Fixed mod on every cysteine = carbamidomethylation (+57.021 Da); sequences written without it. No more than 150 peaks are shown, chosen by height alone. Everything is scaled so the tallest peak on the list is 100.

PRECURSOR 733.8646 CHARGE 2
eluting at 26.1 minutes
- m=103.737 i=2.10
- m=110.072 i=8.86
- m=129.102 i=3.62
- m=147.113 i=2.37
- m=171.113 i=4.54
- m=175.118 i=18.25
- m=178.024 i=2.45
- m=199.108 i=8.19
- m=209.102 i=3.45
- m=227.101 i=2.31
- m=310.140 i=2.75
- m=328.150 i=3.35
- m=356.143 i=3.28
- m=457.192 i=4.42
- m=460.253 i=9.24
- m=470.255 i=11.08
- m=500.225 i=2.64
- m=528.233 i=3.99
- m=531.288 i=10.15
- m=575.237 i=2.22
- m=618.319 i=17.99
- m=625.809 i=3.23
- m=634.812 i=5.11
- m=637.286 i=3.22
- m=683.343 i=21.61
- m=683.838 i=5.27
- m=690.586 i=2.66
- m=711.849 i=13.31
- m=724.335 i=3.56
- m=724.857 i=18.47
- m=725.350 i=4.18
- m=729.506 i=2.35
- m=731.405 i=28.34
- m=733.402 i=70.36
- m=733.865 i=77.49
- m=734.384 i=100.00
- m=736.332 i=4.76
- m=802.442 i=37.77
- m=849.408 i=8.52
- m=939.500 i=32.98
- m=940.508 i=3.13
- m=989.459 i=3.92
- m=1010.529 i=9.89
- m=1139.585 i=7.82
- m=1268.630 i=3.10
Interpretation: TPEEAHALSAPTSR
Assignment confidence: near certain, 99%
Modifications: none
Molecular formula: C61H99N19O23
Monoisotopic mass: 1465.7161 Da
Precursor error: -1.0 ppm
Intensity explained: 64%
Backbone bonds with an ion: 11 of 13
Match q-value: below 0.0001
Protein match: Multidrug and toxin extrusion protein 2 (SLC47A2, Q86VL8)
Protein positions: 555-568
Labelled peaks: 110.072: imm. H | 171.113: a2+ | 175.118: y1+ | 199.108: b2+ | 209.102: int AH | 227.101: int PE | 310.140: b3-H2O+ | 328.150: b3+ | 356.143: int PEE | 457.192: b4+ | 460.253: y4+ | 470.255: y9++ | 528.233: b5+ | 531.288: y5+ | 618.319: y6+ | 625.809: y12-H2O++ | 634.812: y12++ | 683.343: y13++ | 683.838: y13++ isotope | 724.857: prec-H2O++ | 731.405: y7+ | 733.865: prec++ | 736.332: b7+ | 802.442: y8+ | 849.408: b8+ | 939.500: y9+ | 940.508: y9+ isotope | 989.459: b10-H2O+ | 1010.529: y10+ | 1139.585: y11+ | 1268.630: y12+

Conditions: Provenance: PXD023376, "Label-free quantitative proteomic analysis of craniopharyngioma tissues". Source organism: Homo sapiens. Sample details: material: tumor tissue; clinical group: adamantinomatous craniopharyngioma. Digestion was done with trypsin. Note that the data were acquired on Q Exactive Plus with HCD fragmentation.